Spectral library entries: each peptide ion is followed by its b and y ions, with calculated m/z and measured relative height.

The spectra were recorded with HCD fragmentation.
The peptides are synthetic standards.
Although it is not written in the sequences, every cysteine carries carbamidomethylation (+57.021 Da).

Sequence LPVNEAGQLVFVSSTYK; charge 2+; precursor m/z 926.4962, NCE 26
m=147.113;h=57 y1
m=211.144;h=435 b2
m=310.176;h=156 y2
m=310.213;h=259 b3
m=411.224;h=102 y3
m=424.255;h=221 b4
m=498.256;h=167 y4
m=553.298;h=446 b5
m=585.288;h=659 y5
m=624.335;h=348 b6
m=681.357;h=67 b7
m=684.356;h=288 y6
m=771.894;h=59 y14^2+
m=809.415;h=240 b8
m=821.428;h=52 y15^2+
m=831.425;h=803 y7
m=869.954;h=999 y16^2+
m=922.499;h=197 b9
m=930.493;h=497 y8
m=1021.568;h=267 b10
m=1043.577;h=413 y9
m=1168.636;h=89 b11
m=1171.636;h=140 y10
m=1228.657;h=712 y11
m=1267.704;h=128 b12
m=1299.694;h=553 y12
m=1354.737;h=14 b13
m=1428.737;h=179 y13
m=1542.780;h=291 y14
m=1641.848;h=115 y15

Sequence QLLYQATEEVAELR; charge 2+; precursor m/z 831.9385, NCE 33
m=175.119;h=163 y1
m=242.150;h=762 b2
m=288.203;h=376 y2
m=355.234;h=746 b3
m=417.246;h=101 y3
m=488.283;h=209 y4
m=518.297;h=76 b4
m=573.293;h=13 y10^2+
m=587.351;h=218 y5
m=654.825;h=11 y11^2+
m=716.394;h=247 y6
m=717.393;h=49 b6
m=845.436;h=265 y7
m=946.484;h=645 y8
m=947.483;h=178 b8
m=1017.521;h=999 y9
m=1145.580;h=698 y10
m=1308.643;h=822 y11
m=1421.727;h=487 y12
m=1534.811;h=21 y13

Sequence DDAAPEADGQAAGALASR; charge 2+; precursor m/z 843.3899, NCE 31
m=175.119;h=68 y1
m=231.061;h=287 b2
m=262.151;h=66 y2
m=302.098;h=799 b3
m=333.188;h=91 y3
m=373.135;h=127 b4
m=446.272;h=85 y4
m=470.188;h=27 b5
m=517.309;h=36 y5
m=574.331;h=213 y6
m=599.231;h=23 b6
m=645.368;h=237 y7
m=657.326;h=924 y14^2+
m=670.268;h=18 b7
m=692.844;h=75 y15^2+
m=716.405;h=290 y8
m=844.464;h=52 y9
m=901.485;h=398 y10
m=1016.512;h=326 y11
m=1041.412;h=12 b11
m=1087.549;h=374 y12
m=1112.449;h=13 b12
m=1216.592;h=135 y13
m=1313.644;h=999 y14
m=1384.682;h=38 y15

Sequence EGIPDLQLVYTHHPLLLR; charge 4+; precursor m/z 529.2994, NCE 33
m=175.119;h=263 y1
m=187.071;h=83 b2
m=288.203;h=65 y2
m=300.155;h=64 b3
m=306.216;h=59 y5^2+
m=374.745;h=108 y6^2+
m=401.287;h=75 y3
m=443.275;h=184 y7^2+
m=493.798;h=190 y8^2+
m=512.235;h=231 b5
m=575.330;h=396 y9^2+
m=611.424;h=999 y5
m=624.864;h=248 y10^2+
m=681.406;h=217 y11^2+
m=745.436;h=101 y12^2+
m=748.483;h=484 y6
m=753.378;h=68 b7
m=885.542;h=130 y7
m=986.589;h=132 y8

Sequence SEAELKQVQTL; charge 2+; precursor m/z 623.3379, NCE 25
m=132.102;h=113 y1
m=217.082;h=588 b2
m=233.150;h=999 y2
m=288.119;h=254 b3
m=361.208;h=179 y3
m=393.703;h=33 b7^2+
m=417.162;h=244 b4
m=443.237;h=63 b8^2+
m=460.277;h=18 y4
m=507.267;h=172 b9^2+
m=515.301;h=46 y9^2+
m=530.246;h=183 b5
m=557.791;h=424 b10^2+
m=588.335;h=26 y5
m=658.341;h=58 b6
m=716.430;h=290 y6
m=786.399;h=165 b7
m=829.514;h=223 y7
m=885.468;h=525 b8
m=958.557;h=144 y8
m=1013.526;h=739 b9
m=1029.594;h=363 y9
m=1114.574;h=65 b10

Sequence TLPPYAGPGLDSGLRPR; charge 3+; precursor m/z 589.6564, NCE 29
m=175.119;h=56 y1
m=215.139;h=152 b2
m=272.172;h=31 y2
m=312.192;h=12 b3
m=343.209;h=382 y6^2+
m=534.301;h=64 y10^2+
m=562.812;h=179 y11^2+
m=598.331;h=292 y12^2+
m=643.345;h=13 b6
m=679.862;h=229 y13^2+
m=685.410;h=82 y6
m=728.389;h=843 y14^2+
m=776.915;h=999 y15^2+
m=797.419;h=19 b8
m=800.437;h=12 y7

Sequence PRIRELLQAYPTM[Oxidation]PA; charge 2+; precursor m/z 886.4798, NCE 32
m=187.108;h=999 y2
m=254.161;h=129 b2
m=334.143;h=213 y3
m=503.811;h=206 b8^2+
m=523.346;h=106 b4
m=532.244;h=523 y5
m=539.330;h=238 b9^2+
m=620.862;h=674 b10^2+
m=669.388;h=258 b11^2+
m=719.912;h=605 b12^2+
m=793.430;h=522 b13^2+
m=1240.716;h=378 b10

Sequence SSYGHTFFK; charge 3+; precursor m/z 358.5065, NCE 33
m=147.113;h=999 y1
m=175.071;h=179 b2
m=221.128;h=169 y3^2+
m=294.181;h=516 y2
m=340.182;h=260 y5^2+
m=368.692;h=224 y6^2+
m=441.250;h=211 y3
m=450.224;h=89 y7^2+
m=542.297;h=436 y4
m=679.356;h=103 y5
m=736.378;h=329 y6